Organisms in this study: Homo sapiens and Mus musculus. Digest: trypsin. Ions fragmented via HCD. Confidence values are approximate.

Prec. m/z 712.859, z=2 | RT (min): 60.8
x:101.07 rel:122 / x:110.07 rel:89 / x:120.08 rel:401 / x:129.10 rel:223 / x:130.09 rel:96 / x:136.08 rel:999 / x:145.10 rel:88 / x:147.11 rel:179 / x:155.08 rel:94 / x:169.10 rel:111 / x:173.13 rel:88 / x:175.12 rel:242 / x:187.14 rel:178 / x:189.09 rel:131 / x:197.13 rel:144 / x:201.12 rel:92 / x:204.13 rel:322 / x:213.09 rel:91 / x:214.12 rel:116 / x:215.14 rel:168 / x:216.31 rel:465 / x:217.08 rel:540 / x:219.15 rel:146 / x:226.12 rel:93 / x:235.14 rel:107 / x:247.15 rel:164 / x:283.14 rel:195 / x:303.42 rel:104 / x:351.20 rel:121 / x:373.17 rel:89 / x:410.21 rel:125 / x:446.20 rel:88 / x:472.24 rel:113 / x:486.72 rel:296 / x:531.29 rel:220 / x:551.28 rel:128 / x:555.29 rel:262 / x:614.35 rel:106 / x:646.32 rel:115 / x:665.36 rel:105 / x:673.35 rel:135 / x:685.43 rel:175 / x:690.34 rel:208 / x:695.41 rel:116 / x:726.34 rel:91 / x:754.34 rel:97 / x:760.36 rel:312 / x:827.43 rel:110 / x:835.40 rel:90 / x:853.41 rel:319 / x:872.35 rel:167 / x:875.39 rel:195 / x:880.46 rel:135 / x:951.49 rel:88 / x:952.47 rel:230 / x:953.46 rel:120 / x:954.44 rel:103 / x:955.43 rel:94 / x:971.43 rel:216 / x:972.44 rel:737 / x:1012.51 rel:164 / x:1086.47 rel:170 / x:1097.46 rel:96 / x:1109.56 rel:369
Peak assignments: 101.07 immonium Q | 120.08 immonium F | 129.10 y(1)-H2O | 130.09 y(1)-NH3 | 136.08 immonium Y | 147.11 y(1) | 189.09 a(2) | 204.13 y(2) | 217.08 b(2) | 283.14 PGQ internal | 446.20 PGQY internal | 551.28 y(5) | 555.29 y(10)(2+) | 827.43 y(7) | 1012.51 y(9) | 1109.56 y(10)
Likeliest peptide: TDVPGQYLAFEGK 98%
Chemical formula: C65H97N15O21
Monoisotopic mass: 1423.6983 Da
Backbone bonds with an ion: 7 of 12
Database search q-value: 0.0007
Taxon: Mus musculus
Residues whose order the peaks leave open: T1-D2, G5-Q6, Y7-L8, A9-E11
Probably co-isolated: VPAGTTYYVVNPDNDENLR (3+, m/z 713.01): 175.12 y(1) | 197.13 b(2) | 531.29 y(4) | 690.34 b(7) | 760.36 y(6) | 853.41 b(8) | 875.39 y(7) | 952.47 b(9) | 972.44 y(8)